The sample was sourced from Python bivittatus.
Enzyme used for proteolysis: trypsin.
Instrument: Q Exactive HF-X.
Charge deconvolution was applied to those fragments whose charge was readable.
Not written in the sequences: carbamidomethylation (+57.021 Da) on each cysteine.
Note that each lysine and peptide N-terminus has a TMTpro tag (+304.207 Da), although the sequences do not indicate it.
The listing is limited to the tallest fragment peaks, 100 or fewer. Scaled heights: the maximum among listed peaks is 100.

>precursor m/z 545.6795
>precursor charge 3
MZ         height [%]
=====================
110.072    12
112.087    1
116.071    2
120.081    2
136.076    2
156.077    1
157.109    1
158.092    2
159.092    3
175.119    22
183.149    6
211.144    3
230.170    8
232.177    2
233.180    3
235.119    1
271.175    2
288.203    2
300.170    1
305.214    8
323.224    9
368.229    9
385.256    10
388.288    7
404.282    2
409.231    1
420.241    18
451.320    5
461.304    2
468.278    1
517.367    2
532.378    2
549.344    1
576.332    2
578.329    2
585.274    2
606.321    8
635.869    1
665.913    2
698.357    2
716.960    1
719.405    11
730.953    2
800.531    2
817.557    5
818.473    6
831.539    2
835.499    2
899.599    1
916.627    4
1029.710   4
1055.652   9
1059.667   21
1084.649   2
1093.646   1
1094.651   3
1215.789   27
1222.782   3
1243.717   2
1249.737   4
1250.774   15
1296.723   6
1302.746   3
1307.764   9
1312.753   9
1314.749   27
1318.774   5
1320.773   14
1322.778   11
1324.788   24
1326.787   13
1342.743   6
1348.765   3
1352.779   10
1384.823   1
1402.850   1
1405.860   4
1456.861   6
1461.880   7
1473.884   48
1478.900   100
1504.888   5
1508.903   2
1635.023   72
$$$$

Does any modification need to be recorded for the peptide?
No, nothing to report.

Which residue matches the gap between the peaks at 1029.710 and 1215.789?
gap=186.079; residue=tryptophan (W); residue mass=186.079

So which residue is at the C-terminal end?
Arginine, written R.

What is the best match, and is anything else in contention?
DWLVKPIR [0.99]

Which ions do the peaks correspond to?
- 175.12: y1
- 288.20: y2
- 385.26: y3
- 817.56: y4
- 916.63: y5
- 1029.71: y6
- 1215.79: y7
- 420.24: b1
- 606.32: b2
- 719.41: b3
- 818.47: b4
- 1250.77: b5
- 730.95: b7²⁺
- 157.11: y1-H2O
- 158.09: y1-NH3
- 271.18: y2-NH3
- 368.23: y3-NH3
- 800.53: y4-NH3
- 899.60: y5-NH3
- 578.33: a2
- 1222.78: a5
- 1635.02: parent
- 831.54: WLVK internal
- 112.09: Imm-R-NH3
- 159.09: Imm-W
- 305.21: intact tag

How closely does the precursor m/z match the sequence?
+0.1 ppm, based on a calculated m/z of 545.6794.

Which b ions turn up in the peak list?
b1, b2, b3, b4, b5 and b7.

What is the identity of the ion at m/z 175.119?
The signal at m/z 175.119 corresponds to y1, namely the last residue (R), charge 1+.

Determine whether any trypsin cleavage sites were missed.
None.